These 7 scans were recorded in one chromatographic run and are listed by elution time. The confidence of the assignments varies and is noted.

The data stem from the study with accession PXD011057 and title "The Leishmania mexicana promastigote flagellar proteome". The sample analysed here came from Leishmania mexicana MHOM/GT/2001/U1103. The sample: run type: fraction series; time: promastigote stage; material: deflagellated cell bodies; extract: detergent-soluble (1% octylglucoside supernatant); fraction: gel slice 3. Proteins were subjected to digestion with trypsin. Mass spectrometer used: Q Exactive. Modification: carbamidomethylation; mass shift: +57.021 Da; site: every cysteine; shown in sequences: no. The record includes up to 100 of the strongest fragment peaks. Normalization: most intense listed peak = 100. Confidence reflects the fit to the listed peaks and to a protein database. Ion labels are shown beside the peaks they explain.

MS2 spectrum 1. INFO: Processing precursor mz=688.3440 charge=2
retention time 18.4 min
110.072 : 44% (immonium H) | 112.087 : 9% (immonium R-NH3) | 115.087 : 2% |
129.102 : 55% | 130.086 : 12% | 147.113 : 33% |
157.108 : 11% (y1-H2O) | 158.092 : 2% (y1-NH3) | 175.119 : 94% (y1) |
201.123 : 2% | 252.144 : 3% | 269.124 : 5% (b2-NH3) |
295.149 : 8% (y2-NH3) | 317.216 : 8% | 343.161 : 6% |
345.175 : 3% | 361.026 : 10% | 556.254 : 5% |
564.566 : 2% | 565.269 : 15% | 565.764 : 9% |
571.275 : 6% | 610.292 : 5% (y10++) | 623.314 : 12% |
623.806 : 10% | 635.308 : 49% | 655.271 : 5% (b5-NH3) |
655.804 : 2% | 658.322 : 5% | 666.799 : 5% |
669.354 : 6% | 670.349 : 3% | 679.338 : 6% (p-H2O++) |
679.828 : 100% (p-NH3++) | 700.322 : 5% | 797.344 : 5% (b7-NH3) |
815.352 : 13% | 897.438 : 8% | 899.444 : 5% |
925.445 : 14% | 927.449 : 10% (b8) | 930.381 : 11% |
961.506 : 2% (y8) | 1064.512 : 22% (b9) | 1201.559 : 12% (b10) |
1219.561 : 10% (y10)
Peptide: REEEQAALHHR
Confidence: low
Measured neutral mass: 1374.673 Da

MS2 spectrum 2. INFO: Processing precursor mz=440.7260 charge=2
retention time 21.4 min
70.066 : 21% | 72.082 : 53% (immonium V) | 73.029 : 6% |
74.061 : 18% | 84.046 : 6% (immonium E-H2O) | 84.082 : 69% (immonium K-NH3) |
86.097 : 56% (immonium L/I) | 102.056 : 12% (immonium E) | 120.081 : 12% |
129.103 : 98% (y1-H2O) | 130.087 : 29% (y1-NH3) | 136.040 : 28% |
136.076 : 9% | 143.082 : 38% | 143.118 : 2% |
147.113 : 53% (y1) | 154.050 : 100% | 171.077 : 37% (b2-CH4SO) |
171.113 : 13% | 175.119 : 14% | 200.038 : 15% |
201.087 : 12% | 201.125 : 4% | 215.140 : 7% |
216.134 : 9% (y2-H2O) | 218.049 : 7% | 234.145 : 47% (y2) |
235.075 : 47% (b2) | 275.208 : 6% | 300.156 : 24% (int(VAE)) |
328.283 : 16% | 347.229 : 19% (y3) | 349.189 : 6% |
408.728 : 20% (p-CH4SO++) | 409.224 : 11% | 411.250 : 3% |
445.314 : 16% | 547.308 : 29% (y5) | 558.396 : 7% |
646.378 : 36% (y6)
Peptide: SM[Oxidation]VAELSK
Confidence: fairly high
Mass error: +0.3 ppm
Organism: Leishmania mexicana
Measured neutral mass: 879.437 Da
Residues whose order the peaks leave open: S1-M2, A4-E5

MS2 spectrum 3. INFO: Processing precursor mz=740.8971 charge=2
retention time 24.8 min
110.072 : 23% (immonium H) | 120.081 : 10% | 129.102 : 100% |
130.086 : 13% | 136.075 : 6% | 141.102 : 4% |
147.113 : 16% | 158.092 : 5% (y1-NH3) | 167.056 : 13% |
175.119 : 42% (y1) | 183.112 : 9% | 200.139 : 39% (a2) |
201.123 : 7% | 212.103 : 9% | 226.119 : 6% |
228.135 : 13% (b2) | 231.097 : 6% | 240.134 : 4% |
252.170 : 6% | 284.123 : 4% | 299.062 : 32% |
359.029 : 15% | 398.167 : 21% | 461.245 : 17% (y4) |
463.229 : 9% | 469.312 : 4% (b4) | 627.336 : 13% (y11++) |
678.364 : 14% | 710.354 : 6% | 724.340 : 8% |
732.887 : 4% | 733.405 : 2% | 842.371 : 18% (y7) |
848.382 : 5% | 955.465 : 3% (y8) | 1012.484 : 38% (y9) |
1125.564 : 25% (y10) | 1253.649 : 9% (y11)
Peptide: NIKLGIHEDTANR
Confidence: high
Mass error: +0.2 ppm
Organism: Leishmania mexicana
Measured neutral mass: 1479.780 Da
Residues whose order the peaks leave open: N1-I2, H7-D9, T10-N12

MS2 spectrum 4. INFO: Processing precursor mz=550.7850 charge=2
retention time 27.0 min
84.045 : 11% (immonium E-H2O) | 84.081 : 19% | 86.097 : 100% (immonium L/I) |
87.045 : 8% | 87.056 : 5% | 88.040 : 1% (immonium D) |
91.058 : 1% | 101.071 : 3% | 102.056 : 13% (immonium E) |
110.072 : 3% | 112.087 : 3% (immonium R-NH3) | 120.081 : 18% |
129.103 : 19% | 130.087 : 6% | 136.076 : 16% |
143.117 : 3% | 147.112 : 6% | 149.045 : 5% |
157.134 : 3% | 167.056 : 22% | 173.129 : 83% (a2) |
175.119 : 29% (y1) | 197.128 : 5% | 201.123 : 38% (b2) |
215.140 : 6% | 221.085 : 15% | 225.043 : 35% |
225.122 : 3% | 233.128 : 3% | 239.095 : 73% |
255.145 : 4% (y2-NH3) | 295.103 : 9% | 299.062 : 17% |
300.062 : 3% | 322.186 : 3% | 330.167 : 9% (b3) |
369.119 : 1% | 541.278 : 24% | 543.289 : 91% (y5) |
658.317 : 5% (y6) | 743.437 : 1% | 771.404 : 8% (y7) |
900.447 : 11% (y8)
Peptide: SLELDPSSPR
Confidence: medium
Measured neutral mass: 1099.555 Da

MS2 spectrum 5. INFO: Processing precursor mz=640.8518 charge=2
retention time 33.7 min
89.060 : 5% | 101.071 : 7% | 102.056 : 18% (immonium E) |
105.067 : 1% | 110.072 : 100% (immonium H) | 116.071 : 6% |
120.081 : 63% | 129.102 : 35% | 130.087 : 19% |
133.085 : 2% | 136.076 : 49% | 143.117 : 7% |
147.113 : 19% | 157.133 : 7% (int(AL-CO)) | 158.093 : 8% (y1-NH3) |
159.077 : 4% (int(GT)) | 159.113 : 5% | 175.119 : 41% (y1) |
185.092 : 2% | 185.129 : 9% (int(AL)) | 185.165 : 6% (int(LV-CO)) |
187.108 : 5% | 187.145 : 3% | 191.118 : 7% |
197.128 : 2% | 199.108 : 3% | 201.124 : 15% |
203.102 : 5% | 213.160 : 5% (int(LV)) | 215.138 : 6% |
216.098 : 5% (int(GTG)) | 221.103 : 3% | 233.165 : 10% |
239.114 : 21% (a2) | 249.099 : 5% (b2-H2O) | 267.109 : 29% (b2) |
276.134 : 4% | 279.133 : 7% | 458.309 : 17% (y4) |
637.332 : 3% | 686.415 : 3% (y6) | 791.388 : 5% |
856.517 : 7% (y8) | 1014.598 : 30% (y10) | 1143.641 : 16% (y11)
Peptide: HEGTGLLDALVR
Confidence: fairly high
Mass error: +0.5 ppm
Measured neutral mass: 1279.689 Da
Residues whose order the peaks leave open: G3-T4, G5-L6, L7-D8, A9-V11

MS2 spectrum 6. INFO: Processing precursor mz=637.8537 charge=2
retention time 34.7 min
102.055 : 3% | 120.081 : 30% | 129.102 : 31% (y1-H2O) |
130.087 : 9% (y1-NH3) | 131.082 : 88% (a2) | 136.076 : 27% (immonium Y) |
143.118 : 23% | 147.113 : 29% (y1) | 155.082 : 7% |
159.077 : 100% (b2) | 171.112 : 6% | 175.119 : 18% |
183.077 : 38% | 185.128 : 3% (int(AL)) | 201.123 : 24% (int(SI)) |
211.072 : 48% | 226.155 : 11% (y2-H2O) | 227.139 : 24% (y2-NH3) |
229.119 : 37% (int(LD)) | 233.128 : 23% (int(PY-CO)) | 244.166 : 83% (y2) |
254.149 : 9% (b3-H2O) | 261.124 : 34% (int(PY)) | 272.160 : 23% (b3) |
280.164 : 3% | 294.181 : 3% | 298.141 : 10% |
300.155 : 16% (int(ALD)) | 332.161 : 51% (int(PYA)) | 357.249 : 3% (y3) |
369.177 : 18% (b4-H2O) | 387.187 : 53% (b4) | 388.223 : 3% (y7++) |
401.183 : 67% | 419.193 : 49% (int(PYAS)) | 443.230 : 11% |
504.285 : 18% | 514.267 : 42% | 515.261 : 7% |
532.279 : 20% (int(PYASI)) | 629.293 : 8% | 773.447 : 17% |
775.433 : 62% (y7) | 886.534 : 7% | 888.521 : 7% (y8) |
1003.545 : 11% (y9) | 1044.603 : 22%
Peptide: SALDLPYASIPK
Confidence: high
Mass error: +0.8 ppm
Organism: Leishmania mexicana
Measured neutral mass: 1273.693 Da
Residues whose order the peaks leave open: S1-A2, P6-S9

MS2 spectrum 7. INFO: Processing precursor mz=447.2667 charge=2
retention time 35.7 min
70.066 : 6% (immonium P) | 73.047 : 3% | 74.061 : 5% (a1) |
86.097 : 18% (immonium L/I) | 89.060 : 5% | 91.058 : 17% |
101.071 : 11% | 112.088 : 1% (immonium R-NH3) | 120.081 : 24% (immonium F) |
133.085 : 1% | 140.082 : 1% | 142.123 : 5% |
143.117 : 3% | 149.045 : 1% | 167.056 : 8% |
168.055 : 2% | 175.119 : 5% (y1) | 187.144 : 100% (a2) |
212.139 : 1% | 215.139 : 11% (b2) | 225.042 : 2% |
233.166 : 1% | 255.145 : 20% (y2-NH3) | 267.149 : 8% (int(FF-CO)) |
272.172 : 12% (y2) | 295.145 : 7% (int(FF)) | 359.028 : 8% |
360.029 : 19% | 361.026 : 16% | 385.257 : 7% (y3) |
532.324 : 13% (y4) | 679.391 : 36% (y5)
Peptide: TIFFIPR
Confidence: fairly high
Mass error: +2.0 ppm
Organism: Leishmania mexicana
Measured neutral mass: 892.519 Da
Residues whose order the peaks leave open: T1-I2